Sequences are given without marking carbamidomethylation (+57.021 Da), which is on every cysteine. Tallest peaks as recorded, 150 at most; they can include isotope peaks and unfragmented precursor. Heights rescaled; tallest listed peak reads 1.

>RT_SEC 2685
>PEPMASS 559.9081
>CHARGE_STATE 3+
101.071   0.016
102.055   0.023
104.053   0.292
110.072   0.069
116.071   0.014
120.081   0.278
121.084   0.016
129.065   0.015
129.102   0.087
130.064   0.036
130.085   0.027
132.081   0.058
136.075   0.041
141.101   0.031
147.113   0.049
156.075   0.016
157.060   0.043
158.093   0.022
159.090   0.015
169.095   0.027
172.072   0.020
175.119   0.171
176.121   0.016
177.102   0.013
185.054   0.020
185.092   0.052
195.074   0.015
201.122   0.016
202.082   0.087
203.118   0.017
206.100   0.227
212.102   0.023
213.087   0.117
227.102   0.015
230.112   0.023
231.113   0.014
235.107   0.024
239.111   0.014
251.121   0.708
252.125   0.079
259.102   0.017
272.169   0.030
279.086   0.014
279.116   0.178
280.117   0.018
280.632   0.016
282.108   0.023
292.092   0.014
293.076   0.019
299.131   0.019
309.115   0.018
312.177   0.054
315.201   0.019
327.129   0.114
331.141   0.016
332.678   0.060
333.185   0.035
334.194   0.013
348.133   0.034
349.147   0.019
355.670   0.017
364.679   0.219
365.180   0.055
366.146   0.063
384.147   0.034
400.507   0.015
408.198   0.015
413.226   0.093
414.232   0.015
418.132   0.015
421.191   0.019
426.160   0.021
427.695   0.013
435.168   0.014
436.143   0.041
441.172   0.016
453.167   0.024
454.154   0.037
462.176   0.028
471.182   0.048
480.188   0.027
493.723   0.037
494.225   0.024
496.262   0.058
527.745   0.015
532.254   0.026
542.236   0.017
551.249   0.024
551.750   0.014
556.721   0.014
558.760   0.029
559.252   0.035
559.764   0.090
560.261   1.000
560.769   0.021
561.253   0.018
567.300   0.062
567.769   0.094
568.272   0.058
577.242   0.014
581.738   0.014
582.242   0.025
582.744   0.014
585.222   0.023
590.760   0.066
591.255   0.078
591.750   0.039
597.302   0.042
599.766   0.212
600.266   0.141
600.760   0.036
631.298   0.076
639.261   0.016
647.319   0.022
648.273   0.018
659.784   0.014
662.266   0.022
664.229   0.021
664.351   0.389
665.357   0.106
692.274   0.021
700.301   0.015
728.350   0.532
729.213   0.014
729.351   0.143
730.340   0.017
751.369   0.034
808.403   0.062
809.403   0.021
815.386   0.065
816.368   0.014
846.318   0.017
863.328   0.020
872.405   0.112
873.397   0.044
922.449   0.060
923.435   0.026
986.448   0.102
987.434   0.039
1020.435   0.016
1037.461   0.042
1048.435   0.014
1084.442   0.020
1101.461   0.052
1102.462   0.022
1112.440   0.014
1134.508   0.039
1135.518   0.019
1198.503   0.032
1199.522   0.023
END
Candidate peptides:
1) MFSNPDNGSPAM(+15.99)THR (confidence 99%)
Formula: C68H104N22O24S2
Share of listed intensity explained: 65%
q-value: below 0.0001
From protein: Electrogenic sodium bicarbonate cotransporter 1 (Slc4a4, O88343)
Order taken from the database: M1-F2
Annotated peaks:
immonium M: 104.053
immonium H: 110.072
immonium F: 120.081
immonium F iso1: 121.084
internal PA-CO: 141.101
y_1-NH3: 158.093
internal PA: 169.095
internal NG: 172.072
y_1: 175.119
y_1 iso1: 176.121
internal SP: 185.092
internal SN: 202.082
internal NP: 212.102
internal PD: 213.087
internal FS: 235.107
a_2: 251.121
a_2 iso1: 252.125
internal NGS: 259.102
b_2: 279.116
b_2 iso1: 280.117
y_4++: 280.632
y_2: 312.177
internal NPD: 327.129
internal FSN-H2O: 331.141
y_6-CH4SO++: 332.678
b_3-H2O: 348.133
internal FSN: 349.147
y_6-H2O++: 355.670
y_6++: 364.679
y_6++ iso1: 365.180
b_3: 366.146
y_7++: 408.198
y_3: 413.226
y_3 iso1: 414.232
y_8-H2O++: 427.695
internal NPDN: 441.172
b_4-H2O: 462.176
internal PDNGS: 471.182
b_4: 480.188
y_9++: 493.723
y_9++ iso1: 494.225
y_4-CH4SO: 496.262
y_10-H2O++: 542.236
y_10++: 551.249
y_10++ iso1: 551.750
y_5-CH4SO: 567.300
y_11-CH4SO++: 567.769
y_11-CH4SO++ iso1: 568.272
b_5: 577.242
y_11-H2O++: 590.760
y_11-NH3++: 591.255
y_11++: 599.766
y_11++ iso1: 600.266
y_5: 631.298
y_12-NH3++: 648.273
y_6-CH4SO: 664.351
y_6-CH4SO iso1: 665.357
b_6: 692.274
y_13++: 700.301
y_6: 728.350
y_6 iso1: 729.351
y_8-CH4SO: 808.403
y_8-CH4SO iso1: 809.403
y_7: 815.386
b_8-NH3: 846.318
b_8: 863.328
y_8: 872.405
y_9-CH4SO: 922.449
y_9: 986.448
y_10-NH3: 1084.442
y_10: 1101.461
y_10 iso1: 1102.462

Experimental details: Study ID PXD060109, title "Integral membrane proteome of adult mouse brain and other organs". The sample was prepared from Mus musculus. Recorded for this sample: genotype: wild type; material: kidney; extract: integral membrane fraction (carbonate-extracted); time: adult. The protease used was trypsin.